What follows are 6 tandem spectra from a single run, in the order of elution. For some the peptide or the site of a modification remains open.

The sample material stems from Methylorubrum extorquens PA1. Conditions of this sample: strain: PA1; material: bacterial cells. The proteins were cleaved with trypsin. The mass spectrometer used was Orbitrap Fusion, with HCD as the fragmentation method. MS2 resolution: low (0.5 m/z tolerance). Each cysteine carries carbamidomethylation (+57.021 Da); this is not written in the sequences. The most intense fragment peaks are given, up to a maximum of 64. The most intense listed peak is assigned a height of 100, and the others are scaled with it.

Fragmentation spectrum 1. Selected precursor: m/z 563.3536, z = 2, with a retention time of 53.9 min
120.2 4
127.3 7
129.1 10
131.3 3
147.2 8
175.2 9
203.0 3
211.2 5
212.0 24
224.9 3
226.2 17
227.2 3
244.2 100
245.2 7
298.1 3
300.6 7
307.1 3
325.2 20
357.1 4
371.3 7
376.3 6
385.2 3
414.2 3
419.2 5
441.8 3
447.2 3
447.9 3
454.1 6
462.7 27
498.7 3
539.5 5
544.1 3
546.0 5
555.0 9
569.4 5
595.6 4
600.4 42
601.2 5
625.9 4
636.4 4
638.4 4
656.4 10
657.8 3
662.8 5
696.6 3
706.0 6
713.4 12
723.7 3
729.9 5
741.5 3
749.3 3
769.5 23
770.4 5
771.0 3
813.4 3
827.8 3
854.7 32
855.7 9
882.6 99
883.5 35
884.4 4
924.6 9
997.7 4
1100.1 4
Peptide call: (carb)-GVKGLTIGIPK
Reliability: 80%
Alternative assignments: RLGIESIIPK (5%); none of these (15%)
Interpreted peaks (first sequence):
120.2 4 n/a
127.3 7 n/a
129.1 10 y1-H2O+
131.3 3 n/a
147.2 8 y1+
175.2 9 n/a
203.0 3 n/a
211.2 5 n/a
212.0 24 n/a
224.9 3 n/a
226.2 17 y2-H2O+
227.2 3 n/a
244.2 100 y2+
245.2 7 n/a
298.1 3 n/a
300.6 7 n/a
307.1 3 n/a
325.2 20 n/a
357.1 4 n/a
371.3 7 n/a
376.3 6 n/a
385.2 3 b4+
414.2 3 y4+
419.2 5 n/a
441.8 3 n/a
447.2 3 n/a
447.9 3 n/a
454.1 6 n/a
462.7 27 n/a
498.7 3 n/a
539.5 5 n/a
544.1 3 n/a
546.0 5 n/a
555.0 9 n/a
569.4 5 n/a
595.6 4 n/a
600.4 42 n/a
601.2 5 n/a
625.9 4 n/a
636.4 4 n/a
638.4 4 n/a
656.4 10 n/a
657.8 3 n/a
662.8 5 n/a
696.6 3 n/a
706.0 6 n/a
713.4 12 n/a
723.7 3 n/a
729.9 5 n/a
741.5 3 n/a
749.3 3 n/a
769.5 23 b8+
770.4 5 b8+ M+1
771.0 3 n/a
813.4 3 n/a
827.8 3 n/a
854.7 32 n/a
855.7 9 n/a
882.6 99 b9+
883.5 35 b9+ M+1
884.4 4 n/a
924.6 9 n/a
997.7 4 n/a
1100.1 4 n/a

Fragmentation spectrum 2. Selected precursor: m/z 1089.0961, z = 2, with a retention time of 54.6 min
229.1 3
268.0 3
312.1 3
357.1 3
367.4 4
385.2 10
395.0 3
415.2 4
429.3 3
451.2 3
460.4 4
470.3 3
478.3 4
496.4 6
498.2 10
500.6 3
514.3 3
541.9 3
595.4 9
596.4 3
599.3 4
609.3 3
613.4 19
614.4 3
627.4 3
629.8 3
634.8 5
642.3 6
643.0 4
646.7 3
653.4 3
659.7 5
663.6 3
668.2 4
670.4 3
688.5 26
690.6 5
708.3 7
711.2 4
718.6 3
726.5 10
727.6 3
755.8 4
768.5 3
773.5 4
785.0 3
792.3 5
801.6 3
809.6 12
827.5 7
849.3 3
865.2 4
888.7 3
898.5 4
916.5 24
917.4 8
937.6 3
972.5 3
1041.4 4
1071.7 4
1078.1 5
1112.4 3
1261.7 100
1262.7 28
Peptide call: no reliable match

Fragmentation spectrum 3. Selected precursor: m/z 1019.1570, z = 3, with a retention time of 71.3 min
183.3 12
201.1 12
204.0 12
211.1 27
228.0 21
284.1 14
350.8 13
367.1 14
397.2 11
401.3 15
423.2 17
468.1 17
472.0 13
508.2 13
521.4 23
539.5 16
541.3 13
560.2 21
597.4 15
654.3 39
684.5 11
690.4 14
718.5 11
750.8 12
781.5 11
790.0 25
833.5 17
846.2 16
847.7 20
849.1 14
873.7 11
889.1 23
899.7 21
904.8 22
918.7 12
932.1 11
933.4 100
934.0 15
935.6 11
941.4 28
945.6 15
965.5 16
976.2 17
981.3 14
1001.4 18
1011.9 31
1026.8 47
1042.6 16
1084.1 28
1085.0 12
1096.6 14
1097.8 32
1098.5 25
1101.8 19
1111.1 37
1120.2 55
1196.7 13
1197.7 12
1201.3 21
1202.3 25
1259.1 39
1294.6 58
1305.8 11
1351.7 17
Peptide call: AGEPLADYADTAADDPATLVYTSGTTSRPK with an M+1 precursor
Reliability: 80%
Alternative assignments: none of these (20%)
Interpreted peaks:
183.3 12 n/a
201.1 12 n/a
204.0 12 n/a
211.1 27 n/a
228.0 21 n/a
284.1 14 n/a
350.8 13 n/a
367.1 14 n/a
397.2 11 n/a
401.3 15 n/a
423.2 17 n/a
468.1 17 n/a
472.0 13 n/a
508.2 13 n/a
521.4 23 n/a
539.5 16 n/a
541.3 13 n/a
560.2 21 n/a
597.4 15 n/a
654.3 39 b7+
684.5 11 n/a
690.4 14 n/a
718.5 11 n/a
750.8 12 n/a
781.5 11 n/a
790.0 25 y15++
833.5 17 y8+
846.2 16 n/a
847.7 20 y16++
849.1 14 n/a
873.7 11 b18++
889.1 23 n/a
899.7 21 n/a
904.8 22 n/a
918.7 12 n/a
932.1 11 n/a
933.4 100 y27+++
934.0 15 n/a
935.6 11 n/a
941.4 28 n/a
945.6 15 n/a
965.5 16 n/a
976.2 17 y19++ or y28+++
981.3 14 n/a
1001.4 18 n/a
1011.9 31 n/a
1026.8 47 y20++
1042.6 16 n/a
1084.1 28 y21++
1085.0 12 n/a
1096.6 14 n/a
1097.8 32 y10+
1098.5 25 n/a
1101.8 19 n/a
1111.1 37 n/a
1120.2 55 n/a
1196.7 13 y11+
1197.7 12 y11+ M+1
1201.3 21 y23++
1202.3 25 n/a
1259.1 39 n/a
1294.6 58 y25++
1305.8 11 n/a
1351.7 17 n/a

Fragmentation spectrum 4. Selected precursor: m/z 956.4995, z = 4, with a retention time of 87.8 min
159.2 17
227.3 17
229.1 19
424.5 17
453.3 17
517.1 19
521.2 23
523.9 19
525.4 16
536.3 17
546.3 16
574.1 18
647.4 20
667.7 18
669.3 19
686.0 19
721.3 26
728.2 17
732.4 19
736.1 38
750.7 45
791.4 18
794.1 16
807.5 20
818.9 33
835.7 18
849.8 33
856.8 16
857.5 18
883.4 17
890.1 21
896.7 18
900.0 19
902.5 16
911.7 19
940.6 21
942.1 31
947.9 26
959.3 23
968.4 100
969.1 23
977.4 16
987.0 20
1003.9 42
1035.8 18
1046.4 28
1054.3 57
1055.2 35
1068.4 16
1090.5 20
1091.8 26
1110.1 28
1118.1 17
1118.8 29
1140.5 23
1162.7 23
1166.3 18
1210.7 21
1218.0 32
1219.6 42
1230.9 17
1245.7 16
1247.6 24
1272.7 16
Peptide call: DLTADGLKLTSITGNSGATANGQGN(deam)FLLDTDIKGTLTK
Reliability: 35%
Alternative assignments: DLTADGLKLTSITGNSGATAN(deam)GQGNFLLDTDIKGTLTK (25%); DLTADGLKLTSITGNSGATANGQGNFLLDTDIKGTLTK with an M+1 precursor (20%); DLTADGLKLTSITGNSGATANGQ(deam)GNFLLDTDIKGTLTK (5%); none of these (15%)
Interpreted peaks (first sequence):
159.2 17 n/a
227.3 17 n/a
229.1 19 b2+
424.5 17 n/a
453.3 17 n/a
517.1 19 n/a
521.2 23 n/a
523.9 19 n/a
525.4 16 n/a
536.3 17 n/a
546.3 16 y10++
574.1 18 n/a
647.4 20 y6+
667.7 18 n/a
669.3 19 n/a
686.0 19 n/a
721.3 26 n/a
728.2 17 n/a
732.4 19 n/a
736.1 38 n/a
750.7 45 b15++
791.4 18 n/a
794.1 16 n/a
807.5 20 n/a
818.9 33 y15++
835.7 18 n/a
849.8 33 n/a
856.8 16 n/a
857.5 18 y8-H2O+
883.4 17 n/a
890.1 21 n/a
896.7 18 n/a
900.0 19 b19-H2O++
902.5 16 n/a
911.7 19 y17++
940.6 21 n/a
942.1 31 n/a
947.9 26 n/a
959.3 23 n/a
968.4 100 y18++
969.1 23 n/a
977.4 16 n/a
987.0 20 n/a
1003.9 42 y19++ or y30+++
1035.8 18 n/a
1046.4 28 n/a
1054.3 57 y20++
1055.2 35 n/a
1068.4 16 n/a
1090.5 20 y21++
1091.8 26 y10+
1110.1 28 n/a
1118.1 17 n/a
1118.8 29 y22++
1140.5 23 n/a
1162.7 23 n/a
1166.3 18 n/a
1210.7 21 n/a
1218.0 32 n/a
1219.6 42 y24++
1230.9 17 n/a
1245.7 16 n/a
1247.6 24 y25++
1272.7 16 n/a

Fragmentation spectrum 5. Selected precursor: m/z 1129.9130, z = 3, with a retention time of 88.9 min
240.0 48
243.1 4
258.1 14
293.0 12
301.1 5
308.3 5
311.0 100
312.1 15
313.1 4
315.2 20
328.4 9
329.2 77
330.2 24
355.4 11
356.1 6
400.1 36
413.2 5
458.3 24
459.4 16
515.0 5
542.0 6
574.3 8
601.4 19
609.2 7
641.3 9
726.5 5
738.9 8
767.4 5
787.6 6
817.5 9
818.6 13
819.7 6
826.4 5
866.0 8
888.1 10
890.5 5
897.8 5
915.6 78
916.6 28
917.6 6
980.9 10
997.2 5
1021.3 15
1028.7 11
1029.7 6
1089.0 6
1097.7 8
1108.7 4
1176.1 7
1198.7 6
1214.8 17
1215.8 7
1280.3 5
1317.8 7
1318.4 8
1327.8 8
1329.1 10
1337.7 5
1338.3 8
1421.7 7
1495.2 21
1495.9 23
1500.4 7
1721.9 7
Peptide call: (fo)-AASAAPAWTGQTAEAKDLYELGEIPPLGHVPAK
Reliability: 40%
Alternative assignments: none of these (60%)
Interpreted peaks:
240.0 48 n/a
243.1 4 n/a
258.1 14 b3+
293.0 12 n/a
301.1 5 n/a
308.3 5 n/a
311.0 100 n/a
312.1 15 n/a
313.1 4 n/a
315.2 20 y3+
328.4 9 n/a
329.2 77 b4+
330.2 24 n/a
355.4 11 n/a
356.1 6 n/a
400.1 36 b5+
413.2 5 n/a
458.3 24 y9++
459.4 16 n/a
515.0 5 y10++
542.0 6 n/a
574.3 8 n/a
601.4 19 n/a
609.2 7 n/a
641.3 9 n/a
726.5 5 n/a
738.9 8 n/a
767.4 5 n/a
787.6 6 n/a
817.5 9 n/a
818.6 13 y8+
819.7 6 y8+ M+1
826.4 5 n/a
866.0 8 n/a
888.1 10 n/a
890.5 5 n/a
897.8 5 n/a
915.6 78 y9+
916.6 28 y9+ M+1
917.6 6 n/a
980.9 10 n/a
997.2 5 n/a
1021.3 15 n/a
1028.7 11 y10+
1029.7 6 y10+ M+1
1089.0 6 n/a
1097.7 8 n/a
1108.7 4 n/a
1176.1 7 n/a
1198.7 6 n/a
1214.8 17 y12+
1215.8 7 y12+ M+1
1280.3 5 n/a
1317.8 7 y25++
1318.4 8 n/a
1327.8 8 y13+
1329.1 10 n/a
1337.7 5 n/a
1338.3 8 n/a
1421.7 7 n/a
1495.2 21 y28++
1495.9 23 n/a
1500.4 7 n/a
1721.9 7 n/a

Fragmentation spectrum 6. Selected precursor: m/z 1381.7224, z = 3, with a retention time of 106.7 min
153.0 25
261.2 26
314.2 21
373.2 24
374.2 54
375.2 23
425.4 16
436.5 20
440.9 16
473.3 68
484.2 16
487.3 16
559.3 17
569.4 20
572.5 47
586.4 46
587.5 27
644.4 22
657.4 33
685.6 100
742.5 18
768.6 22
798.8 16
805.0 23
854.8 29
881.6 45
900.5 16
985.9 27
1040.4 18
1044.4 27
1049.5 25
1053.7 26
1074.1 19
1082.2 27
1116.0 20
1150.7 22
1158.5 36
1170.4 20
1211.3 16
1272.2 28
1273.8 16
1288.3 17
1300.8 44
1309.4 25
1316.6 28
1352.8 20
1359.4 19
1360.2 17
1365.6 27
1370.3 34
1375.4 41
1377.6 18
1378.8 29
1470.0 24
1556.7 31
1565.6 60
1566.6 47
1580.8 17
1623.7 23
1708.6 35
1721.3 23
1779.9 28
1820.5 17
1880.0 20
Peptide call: LPYIVVLTNPTTGGVTASYAMLGDVHLAEPGALICFAGPR with an M+1 precursor
Reliability: 35%
Alternative assignments: LPYIVVLTN(deam)PTTGGVTASYAMLGDVHLAEPGALICFAGPR (5%); none of these (60%)
Interpreted peaks (first sequence):
153.0 25 n/a
261.2 26 n/a
314.2 21 n/a
373.2 24 n/a
374.2 54 b3+
375.2 23 n/a
425.4 16 n/a
436.5 20 n/a
440.9 16 n/a
473.3 68 n/a
484.2 16 n/a
487.3 16 b4+
559.3 17 n/a
569.4 20 n/a
572.5 47 n/a
586.4 46 b5+
587.5 27 n/a
644.4 22 y12++
657.4 33 n/a
685.6 100 b6+
742.5 18 n/a
768.6 22 n/a
798.8 16 b7+
805.0 23 y15++
854.8 29 y16++
881.6 45 b8-H2O+
900.5 16 n/a
985.9 27 n/a
1040.4 18 n/a
1044.4 27 n/a
1049.5 25 n/a
1053.7 26 y20-H2O++
1074.1 19 n/a
1082.2 27 y32+++
1116.0 20 n/a
1150.7 22 n/a
1158.5 36 y11+
1170.4 20 n/a
1211.3 16 n/a
1272.2 28 n/a
1273.8 16 n/a
1288.3 17 n/a
1300.8 44 n/a
1309.4 25 y25++
1316.6 28 n/a
1352.8 20 b13-NH3+
1359.4 19 n/a
1360.2 17 n/a
1365.6 27 n/a
1370.3 34 n/a
1375.4 41 p-H2O+++
1377.6 18 n/a
1378.8 29 n/a
1470.0 24 n/a
1556.7 31 n/a
1565.6 60 y31++
1566.6 47 n/a
1580.8 17 n/a
1623.7 23 n/a
1708.6 35 n/a
1721.3 23 n/a
1779.9 28 n/a
1820.5 17 n/a
1880.0 20 y18+